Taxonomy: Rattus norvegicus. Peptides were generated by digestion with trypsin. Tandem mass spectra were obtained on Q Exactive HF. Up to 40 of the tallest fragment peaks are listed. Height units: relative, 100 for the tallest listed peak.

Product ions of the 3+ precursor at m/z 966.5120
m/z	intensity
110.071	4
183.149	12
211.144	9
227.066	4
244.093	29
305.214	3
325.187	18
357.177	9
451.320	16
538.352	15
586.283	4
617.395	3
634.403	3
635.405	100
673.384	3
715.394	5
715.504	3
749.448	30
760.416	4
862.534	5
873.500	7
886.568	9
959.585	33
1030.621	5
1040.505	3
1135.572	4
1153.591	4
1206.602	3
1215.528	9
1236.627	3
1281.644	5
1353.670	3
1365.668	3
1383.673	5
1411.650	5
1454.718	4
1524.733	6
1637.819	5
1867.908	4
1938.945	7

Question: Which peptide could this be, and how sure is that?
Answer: DQLQTFSEEHPVLLTEAPLNPSK[TMTpro]
How sure: very high, 99%

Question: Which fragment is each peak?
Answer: imm(H) = 110.071, PL-CO internal = 183.149, PL internal = 211.144, b2-NH3 = 227.066, b2 = 244.093, intact tag = 305.214, PLN internal = 325.187, b3 = 357.177, y1 = 451.320, y2 = 538.352, b5 = 586.283, y3-H2O = 617.395, y3 = 635.405, y4 = 749.448, y5 = 862.534, y6 = 959.585, y7 = 1030.621, b10 = 1215.528, b12 = 1411.650, b13 = 1524.733, b14 = 1637.819, b16 = 1867.908, b17 = 1938.945

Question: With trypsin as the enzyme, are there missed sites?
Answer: There are none.